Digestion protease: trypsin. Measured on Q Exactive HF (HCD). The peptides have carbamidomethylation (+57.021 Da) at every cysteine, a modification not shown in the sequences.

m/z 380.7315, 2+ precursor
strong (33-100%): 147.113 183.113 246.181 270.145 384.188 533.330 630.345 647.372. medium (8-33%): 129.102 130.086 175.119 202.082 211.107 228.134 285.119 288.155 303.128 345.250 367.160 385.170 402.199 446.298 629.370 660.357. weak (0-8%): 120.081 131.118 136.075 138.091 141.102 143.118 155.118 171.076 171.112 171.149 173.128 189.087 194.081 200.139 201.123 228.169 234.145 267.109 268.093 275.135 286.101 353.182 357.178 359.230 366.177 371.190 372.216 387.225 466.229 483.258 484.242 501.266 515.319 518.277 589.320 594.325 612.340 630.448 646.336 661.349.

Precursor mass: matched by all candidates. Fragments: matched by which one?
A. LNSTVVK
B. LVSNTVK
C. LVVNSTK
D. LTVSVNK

The answer is A. Compare the matched b and y ions: 7 for A, 3 for B, 2 for C and 2 for D.

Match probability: 99%
Peak assignments: 129.102 y1-H2O; 130.086 y1-NH3; 147.113 y1; 171.076 int. ST-H2O; 173.128 int. TV-CO; 183.113 int. TV-H2O; 189.087 int. ST; 200.139 a2; 201.123 int. TV; 202.082 int. NS; 211.107 b2-NH3; 228.134 b2; 228.169 y2-H2O; 246.181 y2; 270.145 int. STV-H2O; 285.119 int. NST-H2O; 288.155 int. STV; 303.128 int. NST; 345.250 y3; 372.216 prec-NH3^2; 387.225 int. STVV; 402.199 int. NSTV; 446.298 y4; 515.319 y5-H2O; 533.330 y5; 630.345 y6-NH3; 647.372 y6